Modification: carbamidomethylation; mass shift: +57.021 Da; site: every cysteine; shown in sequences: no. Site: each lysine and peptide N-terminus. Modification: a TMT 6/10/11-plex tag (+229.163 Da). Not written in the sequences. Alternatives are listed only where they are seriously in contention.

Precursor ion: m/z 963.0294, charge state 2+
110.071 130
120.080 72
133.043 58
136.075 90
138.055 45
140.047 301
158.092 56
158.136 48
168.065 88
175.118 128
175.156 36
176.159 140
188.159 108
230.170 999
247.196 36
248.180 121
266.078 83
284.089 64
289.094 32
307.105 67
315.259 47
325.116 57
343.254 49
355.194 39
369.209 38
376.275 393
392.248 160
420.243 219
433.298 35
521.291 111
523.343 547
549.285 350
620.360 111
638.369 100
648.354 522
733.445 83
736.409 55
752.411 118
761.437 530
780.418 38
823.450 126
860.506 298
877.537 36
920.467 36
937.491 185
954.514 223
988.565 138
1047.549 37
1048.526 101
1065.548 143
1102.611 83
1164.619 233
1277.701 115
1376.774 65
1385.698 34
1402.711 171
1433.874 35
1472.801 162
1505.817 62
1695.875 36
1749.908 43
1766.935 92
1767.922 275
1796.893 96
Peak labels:
376.275 y1 +K
523.343 y2 +F
638.369 y3 +D
752.411 y4 +N
823.450 y5 +A
937.491 y6 +N
1065.548 y7 +Q
1164.619 y8 +V
1277.701 y9 +I
1376.774 y10 +V
1505.817 y11 +E
420.243 b1 +W[+3.9949]
549.285 b2 +E
648.354 b3 +V
761.437 b4 +I
860.506 b5 +V
988.565 b6 +Q
1102.611 b7 +N
1402.711 b10 +AND
920.467 y6-NH3
1047.549 y7-H2O
1048.526 y7-NH3
1385.698 b10-NH3
392.248 a1
521.291 a2
620.360 a3
733.445 a4
954.514 prec-NH3^2+
120.080 imm. F
230.170 intact tag
Matches:
- W[+3.9949]EVIVQNANDFK | high, 90%
Mods: oxidation to kynurenine on W1
Matched intensity: 70%
Backbone bonds with an ion: 11 of 11
Taxon: Nematostella vectensis
Measured neutral mass: 1924.044 Da
Residues the ladder does not order: none

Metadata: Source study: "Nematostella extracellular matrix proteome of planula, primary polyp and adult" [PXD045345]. Organism(s): Nematostella vectensis. The sample: material: decellularized mesoglea (extracellular matrix). Proteins were digested with trypsin. Measured on Q Exactive.